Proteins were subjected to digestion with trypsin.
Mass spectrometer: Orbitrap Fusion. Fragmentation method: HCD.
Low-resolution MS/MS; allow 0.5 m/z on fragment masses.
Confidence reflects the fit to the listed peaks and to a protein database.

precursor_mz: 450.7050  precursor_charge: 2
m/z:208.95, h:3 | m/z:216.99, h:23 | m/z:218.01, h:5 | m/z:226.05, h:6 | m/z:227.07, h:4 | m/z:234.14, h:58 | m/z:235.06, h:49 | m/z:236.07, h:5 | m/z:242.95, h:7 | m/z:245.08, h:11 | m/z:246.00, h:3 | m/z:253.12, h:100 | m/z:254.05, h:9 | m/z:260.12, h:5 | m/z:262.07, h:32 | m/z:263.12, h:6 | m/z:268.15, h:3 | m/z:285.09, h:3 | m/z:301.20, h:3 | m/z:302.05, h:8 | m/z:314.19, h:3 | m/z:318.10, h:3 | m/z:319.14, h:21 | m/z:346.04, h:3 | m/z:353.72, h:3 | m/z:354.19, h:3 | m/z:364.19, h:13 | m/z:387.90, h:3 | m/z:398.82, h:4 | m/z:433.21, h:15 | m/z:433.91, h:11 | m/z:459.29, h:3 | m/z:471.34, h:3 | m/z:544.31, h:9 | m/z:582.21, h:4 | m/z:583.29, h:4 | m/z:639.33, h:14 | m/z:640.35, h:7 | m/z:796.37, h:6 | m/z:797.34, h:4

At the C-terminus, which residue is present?
The residue is histidine (H).

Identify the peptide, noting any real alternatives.
NFGMPTPH (0.99)

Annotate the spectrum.
253.12: y2
354.19: y3
582.21: y5
639.33: y6
262.07: b2
319.14: b3
245.08: b2-NH3
301.20: b3-H2O
302.05: b3-NH3
234.14: a2
433.21: b4-NH3 or y4-H2O
640.35: y6 13C

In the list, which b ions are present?
b2 and b3.

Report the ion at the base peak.
You are looking at y2 at m/z 253.12, which corresponds to the last 2 residues (PH), charge 1+.